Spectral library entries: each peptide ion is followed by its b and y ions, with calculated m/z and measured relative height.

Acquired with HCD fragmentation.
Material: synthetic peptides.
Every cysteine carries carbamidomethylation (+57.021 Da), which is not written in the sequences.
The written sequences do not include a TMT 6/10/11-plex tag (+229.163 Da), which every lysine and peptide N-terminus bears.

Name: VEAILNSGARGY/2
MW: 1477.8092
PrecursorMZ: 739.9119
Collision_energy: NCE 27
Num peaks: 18
329.239 589 b1
458.281 509 b2
523.262 80 y5
529.318 300 b3
610.294 130 y6
620.864 999 b10++
642.402 549 b4
649.375 270 b11++
724.337 280 y7
755.486 490 b5
837.421 410 y8
869.529 260 b6
950.505 260 y9
956.561 130 b7
1013.583 130 b8
1021.543 629 y10
1084.620 110 b9
1150.585 979 y11

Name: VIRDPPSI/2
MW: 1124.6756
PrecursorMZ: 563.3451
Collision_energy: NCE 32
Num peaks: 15
132.102 30 y1
219.134 20 y2
316.187 160 y3
329.239 90 b1
357.229 719 b4++
405.755 40 b5++
413.239 999 y4
442.323 40 b2
454.282 60 b6++
497.798 120 b7++
528.266 10 y5
598.424 40 b3
684.367 20 y6
713.451 679 b4
797.452 70 y7

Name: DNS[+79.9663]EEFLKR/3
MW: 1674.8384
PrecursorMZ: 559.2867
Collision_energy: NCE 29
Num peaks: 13
175.119 240 y1
266.692 40 y2++
323.234 100 y3++
345.197 300 b1
396.768 999 y4++
459.240 40 b2
461.290 709 y5++
525.811 829 y6++
666.332 120 y8++
751.371 110 b8++
755.281 50 b4
884.324 200 b5
1031.392 50 b6

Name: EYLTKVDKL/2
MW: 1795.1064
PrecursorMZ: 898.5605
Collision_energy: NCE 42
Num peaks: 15
359.213 959 b1
489.360 999 y2
522.276 689 b2
547.337 50 b5++
604.387 230 y3
635.360 350 b3
654.384 150 b7++
703.455 190 y4
719.458 90 y8++
736.408 280 b4
1093.666 190 b5
1161.761 150 y6
1192.734 90 b6
1274.845 80 y7
1307.761 280 b7

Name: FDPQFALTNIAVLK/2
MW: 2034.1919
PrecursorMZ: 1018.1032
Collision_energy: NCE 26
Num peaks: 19
376.276 210 y1
377.239 80 b1
489.360 150 y2
492.266 999 b2
588.428 60 y3
659.465 80 y4
717.377 30 b4
772.474 10 y12++
772.549 20 y5
864.445 50 b5
886.592 30 y6
935.482 40 b6
987.640 50 y7
1048.567 40 b7
1100.724 30 y8
1149.614 10 b8
1171.761 30 y9
1376.741 10 b10
1543.941 90 y12

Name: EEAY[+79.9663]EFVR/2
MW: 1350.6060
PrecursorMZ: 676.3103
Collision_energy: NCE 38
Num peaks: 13
175.119 999 y1
274.187 180 y2
359.213 310 b1
421.256 260 y3
488.255 280 b2
550.298 30 y4
559.292 330 b3
793.328 30 y5
802.322 250 b4
864.365 150 y6
931.365 519 b5
993.408 40 y7
1078.433 240 b6

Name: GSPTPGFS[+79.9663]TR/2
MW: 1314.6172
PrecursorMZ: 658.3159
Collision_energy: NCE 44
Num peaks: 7
175.119 769 y1
276.167 370 y2
287.192 500 b1
374.224 999 b2
572.324 749 b4
726.398 220 b6
873.467 30 b7